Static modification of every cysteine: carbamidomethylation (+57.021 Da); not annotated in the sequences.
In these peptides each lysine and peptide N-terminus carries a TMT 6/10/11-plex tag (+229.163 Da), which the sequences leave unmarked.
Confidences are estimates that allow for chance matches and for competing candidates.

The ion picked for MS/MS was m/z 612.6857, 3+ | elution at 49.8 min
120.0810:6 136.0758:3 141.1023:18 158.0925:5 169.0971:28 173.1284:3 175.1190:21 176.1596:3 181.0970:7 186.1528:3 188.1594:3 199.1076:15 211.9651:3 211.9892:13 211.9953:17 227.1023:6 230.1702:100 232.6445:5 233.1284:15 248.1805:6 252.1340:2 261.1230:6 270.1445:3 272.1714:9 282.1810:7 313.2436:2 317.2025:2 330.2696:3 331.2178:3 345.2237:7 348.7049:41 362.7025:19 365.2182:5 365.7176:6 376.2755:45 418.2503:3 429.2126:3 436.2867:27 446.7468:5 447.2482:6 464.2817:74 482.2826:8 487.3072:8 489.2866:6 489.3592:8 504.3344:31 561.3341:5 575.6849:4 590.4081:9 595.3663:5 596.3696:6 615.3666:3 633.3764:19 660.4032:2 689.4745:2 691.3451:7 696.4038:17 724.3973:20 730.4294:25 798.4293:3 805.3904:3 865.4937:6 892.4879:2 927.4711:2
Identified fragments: y1+ +K = 376.2755, y2+ +Q = 504.3344, y3+ +E = 633.3764, y4+ +P = 730.4294, y4++ = 365.7176, b2+ +PH = 464.2817, b2++ = 232.6445, b3+ +P = 561.3341, b4+ +Y = 724.3973, b4++ = 362.7025, b6+ +PA = 892.4879, b6++ = 446.7468, y2-NH3+ = 487.3072, y3-H2O+ = 615.3666, a2+ = 436.2867, a4+ = 696.4038, internal PAL = 282.1810, internal PYPA = 429.2126, imm(Y) = 136.0758, cleaved tag = 230.1702, b6++ M+1 = 447.2482
Match: PHPYPALTPEQK (99%)
Modifications: only the fixed ones; Precursor error: +0.3 ppm; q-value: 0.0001; Taxon: Mus musculus; Measured neutral mass: 1835.035 Da; Residues the ladder does not order: P1-H2, P5-A6, L7-T8

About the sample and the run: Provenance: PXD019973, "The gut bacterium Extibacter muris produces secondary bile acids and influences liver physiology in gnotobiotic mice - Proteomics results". The sample was prepared from Mus musculus. The sample: material: liver. The protein sample was treated with trypsin for digestion. Source instrument: Q Exactive HF.